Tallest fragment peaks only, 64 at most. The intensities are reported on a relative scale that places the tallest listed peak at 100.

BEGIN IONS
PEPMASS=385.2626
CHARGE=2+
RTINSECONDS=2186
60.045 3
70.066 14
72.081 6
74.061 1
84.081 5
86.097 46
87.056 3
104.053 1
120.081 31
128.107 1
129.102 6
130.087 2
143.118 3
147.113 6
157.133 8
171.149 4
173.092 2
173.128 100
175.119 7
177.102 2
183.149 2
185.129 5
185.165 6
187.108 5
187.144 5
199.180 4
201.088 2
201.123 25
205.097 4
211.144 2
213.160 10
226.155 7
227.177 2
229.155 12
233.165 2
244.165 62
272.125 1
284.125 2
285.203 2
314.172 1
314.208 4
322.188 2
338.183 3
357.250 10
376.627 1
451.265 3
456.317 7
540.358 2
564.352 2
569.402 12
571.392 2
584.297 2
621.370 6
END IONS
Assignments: 147.113 [y1+], 244.165 [y2+], 357.250 [y3+], 456.317 [y4+], 569.402 [y5+], 285.203 [y5++], 201.123 [b2+], 314.208 [b3+], 129.102 [y1-H2O+], 130.087 [y1-NH3+], 226.155 [y2-H2O+], 60.045 [a1+], 173.128 [a2+], 183.149 [int. IP-CO], 185.165 [int. LV-CO], 199.180 [int. LL-CO], 211.144 [int. IP], 213.160 [int. LV], 227.177 [int. LL], 70.066 [immonium P], 72.081 [immonium V], 84.081 [immonium K-NH3], 86.097 [immonium L/I]
Top candidate: SLLVIPK
Confidence: 99%
Not ruled out: none
Modifications: none; Chemical formula: C37H68N8O9; Precursor mass error: -0.4 ppm; Matched intensity: 72%; Cleavages seen: 5 of 6; Species: Psylliodes chrysocephalus; Order not fixed by the main ion series: S1-L2

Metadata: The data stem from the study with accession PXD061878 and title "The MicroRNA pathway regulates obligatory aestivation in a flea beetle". Sample: Psylliodes chrysocephalus. Conditions of this sample: material: whole body, adult females (pool of 4). Proteolysis: trypsin. MS/MS on Q Exactive, fragmentation by HCD.